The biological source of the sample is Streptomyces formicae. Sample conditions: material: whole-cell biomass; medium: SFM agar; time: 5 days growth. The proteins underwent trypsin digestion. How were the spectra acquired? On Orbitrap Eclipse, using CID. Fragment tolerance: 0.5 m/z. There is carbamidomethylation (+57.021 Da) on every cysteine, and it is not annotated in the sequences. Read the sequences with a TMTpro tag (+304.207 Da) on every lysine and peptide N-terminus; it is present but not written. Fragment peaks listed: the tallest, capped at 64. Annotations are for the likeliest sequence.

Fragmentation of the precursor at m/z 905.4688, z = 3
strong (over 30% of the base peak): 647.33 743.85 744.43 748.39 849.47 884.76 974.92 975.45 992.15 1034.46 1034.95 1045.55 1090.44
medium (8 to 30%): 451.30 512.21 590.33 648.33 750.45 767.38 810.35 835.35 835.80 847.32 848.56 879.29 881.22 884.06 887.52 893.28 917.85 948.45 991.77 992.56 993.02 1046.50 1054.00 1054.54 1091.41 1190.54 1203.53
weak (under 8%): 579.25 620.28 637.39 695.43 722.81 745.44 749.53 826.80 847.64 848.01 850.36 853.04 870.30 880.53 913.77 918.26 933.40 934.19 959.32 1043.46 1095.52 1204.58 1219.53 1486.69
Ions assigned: y5 = 590.33 | y6 = 647.33 | y6 13C = 648.33 | y7 = 748.39 | y7 13C = 749.53 | b4 = 750.45 | b13²⁺ = 810.35 | y16²⁺ = 835.35 | y8 = 847.32 | b5 = 849.47 | b5 13C = 850.36 | b14²⁺ = 884.06 | y17²⁺ = 884.76 | y18²⁺ = 933.40 | y9 = 948.45 | b16-H2O²⁺ = 974.92 | b17²⁺ = 1034.46 | b7 = 1045.55 | b7 13C = 1046.50 | b18-H2O²⁺ = 1054.00 | y10 = 1095.52
Putative IDs:
1. GTWTVPVPGDAYAFTVTGPNGFR [0.90]
Calculated mass: 2713.3825 Da; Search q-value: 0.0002; Protein match: phospholipase C (KY5_5660, A0A291QGJ5); Location: 575-597; Precursor neutral mass: 2713.385 Da; Order not fixed by the main ion series: G1-T4, P8-A13, P19-R23